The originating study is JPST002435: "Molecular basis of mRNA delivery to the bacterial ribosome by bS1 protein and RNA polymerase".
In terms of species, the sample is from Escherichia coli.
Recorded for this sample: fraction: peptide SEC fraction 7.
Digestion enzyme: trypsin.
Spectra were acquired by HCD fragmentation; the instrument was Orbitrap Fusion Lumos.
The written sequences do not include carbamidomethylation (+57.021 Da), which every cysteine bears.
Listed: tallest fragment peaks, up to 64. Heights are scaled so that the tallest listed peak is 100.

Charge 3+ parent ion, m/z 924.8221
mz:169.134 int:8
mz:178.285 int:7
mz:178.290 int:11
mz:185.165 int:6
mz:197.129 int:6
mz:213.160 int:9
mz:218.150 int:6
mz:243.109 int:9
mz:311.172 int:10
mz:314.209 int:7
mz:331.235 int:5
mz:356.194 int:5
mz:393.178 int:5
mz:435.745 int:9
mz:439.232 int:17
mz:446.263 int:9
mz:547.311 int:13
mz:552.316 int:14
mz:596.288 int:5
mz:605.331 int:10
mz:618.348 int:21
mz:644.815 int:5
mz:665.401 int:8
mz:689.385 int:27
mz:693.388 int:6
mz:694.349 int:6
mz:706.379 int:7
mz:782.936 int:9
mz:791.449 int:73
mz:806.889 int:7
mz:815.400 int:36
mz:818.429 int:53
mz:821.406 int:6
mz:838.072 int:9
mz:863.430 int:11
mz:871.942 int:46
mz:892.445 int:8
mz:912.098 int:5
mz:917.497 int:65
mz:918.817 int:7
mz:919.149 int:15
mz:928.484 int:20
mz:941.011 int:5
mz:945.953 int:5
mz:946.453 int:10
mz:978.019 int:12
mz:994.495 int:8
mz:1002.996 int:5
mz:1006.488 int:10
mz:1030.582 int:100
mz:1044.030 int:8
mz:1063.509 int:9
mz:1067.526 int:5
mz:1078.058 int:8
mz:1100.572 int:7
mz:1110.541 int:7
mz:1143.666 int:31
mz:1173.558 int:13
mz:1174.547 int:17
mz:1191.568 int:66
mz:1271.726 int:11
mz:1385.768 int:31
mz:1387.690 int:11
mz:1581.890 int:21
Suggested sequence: LVTYQTDANGQPVNQILVEAATDIAK
Probability: 0.99
Other candidates: none found
Precursor mass error: +3.7 ppm
Bond coverage: 21 of 25
Protein match: Succinate--CoA ligase [ADP-forming] subunit beta (sucC, P0A838)
Annotated peaks:
169.134: internal PV-CO
185.165: a2
197.129: internal PV
213.160: b2
218.150: y2
243.109: internal NQ
311.172: internal PVN
314.209: b3
331.235: y3
356.194: internal NQI
393.178: internal TYQ
439.232: internal QPVN
446.263: y4
547.311: y5
552.316: internal PVNQI
605.331: b5
618.348: y6
665.401: internal PVNQIL
689.385: y7
693.388: y13^2
706.379: b6
782.936: y15-NH3^2
791.449: y15^2
818.429: y8
821.406: b7
892.445: b8
917.497: y9
918.817: parent-H2O^3
919.149: parent-NH3^3
941.011: y18^2
1006.488: b9
1030.582: y10
1063.509: b10
1143.666: y11
1173.558: b11-H2O
1174.547: b11-NH3
1191.568: b11
1271.726: y12
1385.768: y13
1387.690: b13
1581.890: y15